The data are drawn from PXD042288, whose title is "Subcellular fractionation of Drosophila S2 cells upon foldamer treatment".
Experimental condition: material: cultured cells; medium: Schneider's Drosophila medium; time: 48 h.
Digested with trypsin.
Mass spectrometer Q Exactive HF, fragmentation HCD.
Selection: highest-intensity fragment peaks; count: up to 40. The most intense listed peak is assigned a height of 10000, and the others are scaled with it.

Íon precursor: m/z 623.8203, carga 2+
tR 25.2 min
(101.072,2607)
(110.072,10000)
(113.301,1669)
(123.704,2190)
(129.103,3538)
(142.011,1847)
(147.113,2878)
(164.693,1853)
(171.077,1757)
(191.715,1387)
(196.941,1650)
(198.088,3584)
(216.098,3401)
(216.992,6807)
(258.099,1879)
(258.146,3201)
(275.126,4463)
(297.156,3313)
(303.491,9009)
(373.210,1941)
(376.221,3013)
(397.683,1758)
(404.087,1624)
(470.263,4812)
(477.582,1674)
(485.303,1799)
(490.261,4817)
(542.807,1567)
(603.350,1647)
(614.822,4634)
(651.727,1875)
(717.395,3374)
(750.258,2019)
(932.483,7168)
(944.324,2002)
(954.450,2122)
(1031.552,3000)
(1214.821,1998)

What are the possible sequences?
QSVSQNLNTQK (high)

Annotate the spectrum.
101.072 is a1; 129.103 is y1-H2O; 147.113 is y1; 198.088 is b2-H2O; 216.098 is b2; 258.146 is y2-NH3; 297.156 is b3-H2O; 376.221 is y3; 490.261 is y4; 603.350 is y5; 614.822 is parent-H2O^2; 717.395 is y6; 932.483 is y8; 1031.552 is y9

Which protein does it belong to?
LD15904p (pzg, Q9VP57), residues 449 to 459.